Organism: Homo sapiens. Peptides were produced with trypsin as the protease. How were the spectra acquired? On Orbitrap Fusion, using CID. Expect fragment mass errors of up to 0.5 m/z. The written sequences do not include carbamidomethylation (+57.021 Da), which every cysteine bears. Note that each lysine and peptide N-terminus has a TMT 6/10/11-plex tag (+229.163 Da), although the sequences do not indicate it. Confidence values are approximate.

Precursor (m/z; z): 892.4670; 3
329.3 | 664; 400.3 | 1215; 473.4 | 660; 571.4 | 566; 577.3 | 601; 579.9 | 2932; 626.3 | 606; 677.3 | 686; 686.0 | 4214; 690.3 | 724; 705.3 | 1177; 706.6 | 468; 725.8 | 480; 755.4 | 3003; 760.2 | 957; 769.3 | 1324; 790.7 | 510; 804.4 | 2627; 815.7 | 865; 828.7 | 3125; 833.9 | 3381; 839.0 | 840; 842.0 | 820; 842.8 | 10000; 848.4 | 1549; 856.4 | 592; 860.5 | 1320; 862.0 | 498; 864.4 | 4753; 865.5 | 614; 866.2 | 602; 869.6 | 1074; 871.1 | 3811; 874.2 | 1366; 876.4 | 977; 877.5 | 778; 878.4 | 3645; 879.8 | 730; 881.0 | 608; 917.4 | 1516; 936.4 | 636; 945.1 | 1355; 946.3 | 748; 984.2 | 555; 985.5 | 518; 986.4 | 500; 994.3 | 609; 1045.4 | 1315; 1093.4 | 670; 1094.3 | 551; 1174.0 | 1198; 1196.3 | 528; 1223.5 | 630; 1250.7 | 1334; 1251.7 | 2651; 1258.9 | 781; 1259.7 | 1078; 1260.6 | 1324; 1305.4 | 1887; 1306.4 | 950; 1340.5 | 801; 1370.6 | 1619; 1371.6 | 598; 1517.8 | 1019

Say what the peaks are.
y4 at 760.2, y6^2+ at 473.4, y8^2+ at 579.9, y10 at 1370.6, y10^2+ at 686.0, y12^2+ at 815.7, y13^2+ at 879.8, y14^2+ at 936.4, y18^2+ at 1174.0, b1 at 329.3, b4 at 705.3, b5 at 804.4, b6 at 917.4, b7 at 1045.4, b9 at 1305.4, b11 at 1517.8, y13-18^2+ at 871.1, b9 isotope at 1306.4, y10 isotope at 1371.6

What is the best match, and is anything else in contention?
#1 VCSEVLQMEPDNVNALKDR - 99%

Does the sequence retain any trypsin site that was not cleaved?
Missed cleavages: 1; C-terminal to K17.